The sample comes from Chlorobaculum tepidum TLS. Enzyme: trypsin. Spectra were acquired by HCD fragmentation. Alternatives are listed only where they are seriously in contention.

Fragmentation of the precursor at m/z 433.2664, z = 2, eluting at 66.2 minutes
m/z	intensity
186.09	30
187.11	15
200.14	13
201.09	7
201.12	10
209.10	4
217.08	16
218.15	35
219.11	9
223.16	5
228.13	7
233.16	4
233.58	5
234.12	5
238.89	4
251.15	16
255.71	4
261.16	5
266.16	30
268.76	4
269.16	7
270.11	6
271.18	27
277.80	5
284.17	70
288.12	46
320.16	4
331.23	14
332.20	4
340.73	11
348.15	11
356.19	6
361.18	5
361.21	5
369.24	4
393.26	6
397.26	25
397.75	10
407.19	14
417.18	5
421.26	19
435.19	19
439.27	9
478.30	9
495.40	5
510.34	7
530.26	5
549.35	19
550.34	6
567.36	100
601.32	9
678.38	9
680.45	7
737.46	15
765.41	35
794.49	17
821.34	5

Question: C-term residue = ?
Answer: It is lysine (K).

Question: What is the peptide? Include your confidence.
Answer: AGGIGIIHK
P(correct): 99%

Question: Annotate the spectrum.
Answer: b3 = 186.09, internal GGI = 228.13, y2-H2O = 266.16, y2 = 284.17, y6^2 = 340.73, b5 = 356.19, y7^2 = 369.24, y3 = 397.26, y8^2 = 397.75, internal GIIH = 421.26, y4 = 510.34, y5 = 567.36, y6 = 680.45, y7 = 737.46, y8 = 794.49
Likely interfering peptide: VSEAFIAK [z=2] - b2 = 187.11, y2 = 218.15, y3 = 331.23, y4 = 478.30, y6 = 678.38, y7 = 765.41